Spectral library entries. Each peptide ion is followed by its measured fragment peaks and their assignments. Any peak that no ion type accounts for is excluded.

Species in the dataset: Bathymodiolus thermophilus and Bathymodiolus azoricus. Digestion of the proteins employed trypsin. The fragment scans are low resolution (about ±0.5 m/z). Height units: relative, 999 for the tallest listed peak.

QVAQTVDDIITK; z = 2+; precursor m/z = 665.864
228.22	21	b2
361.35	29	y3
474.35	29	y4
511.15	34	b5-NH3
543.39	39	y10-H2O^2+
589.32	22	y5
657.05	999	precursor-H2O^2+
704.38	118	y6
705.41	28	y6 isotope
803.55	64	y7
804.57	16	y7 isotope
904.48	123	y8
905.54	59	y8 isotope
1032.66	27	y9
1033.61	13	y9 isotope
1103.57	84	y10
1104.62	34	y10 isotope
Posterior probability: 0.99

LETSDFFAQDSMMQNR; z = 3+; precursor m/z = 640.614
417.29	474	y3
456.14	247	b8^2+
505.30	349	y8^2+
531.32	233	y4-NH3
540.60	426	y9^2+
548.27	999	y4
549.30	216	y4 isotope
605.49	195	y10-H2O^2+
612.37	257	b11-H2O^2+
614.56	565	y10^2+
621.40	381	b11^2+
675.33	137	b6-H2O
677.96	378	b12-H2O^2+
679.36	417	y5
680.45	163	y5 isotope
686.91	169	b12^2+
693.45	410	b6
752.58	156	b13^2+
766.37	327	y6
822.47	162	b7-H2O
839.24	352	y14^2+
881.48	425	y7
882.41	149	y7 isotope
893.44	176	b8-H2O
911.40	183	b8
1223.56	148	b11-H2O
Posterior probability: 0.99

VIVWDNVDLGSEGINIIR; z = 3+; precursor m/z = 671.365
213.22	113	b2
288.37	241	y2
401.47	113	y3
498.45	153	b4
515.43	630	y4
516.47	157	y4 isotope
556.53	293	b10^2+
628.56	266	y5
655.62	342	b12-H2O^2+
685.58	981	y6
686.56	250	y6 isotope
814.59	208	y7
826.55	239	b7
851.00	116	y15^2+
863.27	999	b16^2+
900.81	566	y16^2+
901.61	214	y8
919.80	579	b17^2+
941.56	307	b8
958.61	183	y9
1054.67	197	b9
1055.62	122	b9 isotope
1111.64	161	b10
1384.73	117	b13
Posterior probability: 0.99